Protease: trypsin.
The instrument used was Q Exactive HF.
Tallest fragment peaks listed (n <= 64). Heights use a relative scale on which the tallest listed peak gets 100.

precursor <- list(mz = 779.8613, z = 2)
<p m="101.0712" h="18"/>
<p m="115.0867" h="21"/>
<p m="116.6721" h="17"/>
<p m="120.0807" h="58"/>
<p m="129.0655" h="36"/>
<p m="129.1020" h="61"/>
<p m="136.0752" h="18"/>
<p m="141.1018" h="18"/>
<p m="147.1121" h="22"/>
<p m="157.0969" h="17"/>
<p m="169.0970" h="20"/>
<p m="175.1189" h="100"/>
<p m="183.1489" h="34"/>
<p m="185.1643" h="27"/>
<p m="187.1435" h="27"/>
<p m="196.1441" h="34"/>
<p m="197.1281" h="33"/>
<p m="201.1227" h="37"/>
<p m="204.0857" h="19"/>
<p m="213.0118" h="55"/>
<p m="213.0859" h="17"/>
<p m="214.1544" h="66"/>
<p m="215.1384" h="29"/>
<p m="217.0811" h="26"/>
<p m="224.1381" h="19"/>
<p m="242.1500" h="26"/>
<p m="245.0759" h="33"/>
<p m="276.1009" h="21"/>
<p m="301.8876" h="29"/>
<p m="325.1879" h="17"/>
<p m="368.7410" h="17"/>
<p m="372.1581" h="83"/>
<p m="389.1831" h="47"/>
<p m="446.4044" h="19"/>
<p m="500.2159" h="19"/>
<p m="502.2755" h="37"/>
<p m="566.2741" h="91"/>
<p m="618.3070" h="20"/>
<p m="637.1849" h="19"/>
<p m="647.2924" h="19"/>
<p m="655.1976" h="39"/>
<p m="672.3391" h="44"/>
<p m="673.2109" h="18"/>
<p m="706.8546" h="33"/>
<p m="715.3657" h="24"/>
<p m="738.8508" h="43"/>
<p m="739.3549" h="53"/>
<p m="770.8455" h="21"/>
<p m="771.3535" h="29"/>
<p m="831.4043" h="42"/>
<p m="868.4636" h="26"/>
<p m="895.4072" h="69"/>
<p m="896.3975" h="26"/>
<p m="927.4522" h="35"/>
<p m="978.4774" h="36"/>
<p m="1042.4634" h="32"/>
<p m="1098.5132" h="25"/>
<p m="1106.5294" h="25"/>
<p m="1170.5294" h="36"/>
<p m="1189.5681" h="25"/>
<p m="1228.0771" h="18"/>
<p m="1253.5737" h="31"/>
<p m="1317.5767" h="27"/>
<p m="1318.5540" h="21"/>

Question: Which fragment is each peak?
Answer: a1 101.0712 | imm F 120.0807 | y1 175.1189 | a2 214.1544 | b2-H2O 224.1381 | b2 242.1500 | b3-CH4SO 325.1879 | b3-NH3 372.1581 | b3 389.1831 | b4-NH3 500.2159 | y4-CH4SO 502.2755 | y4 566.2741 | b5-NH3 647.2924 | precursor-H2O^2+ 770.8455 | precursor-NH3^2+ 771.3535 | y7-CH4SO 831.4043 | y7 895.4072 | y8-CH4SO 978.4774 | y8 1042.4634 | y9-CH4SO 1106.5294 | y9 1170.5294 | y10-CH4SO 1253.5737 | y10 1317.5767

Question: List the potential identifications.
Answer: QIM[Oxidation]QFNTNPM[Oxidation]FR (0.99)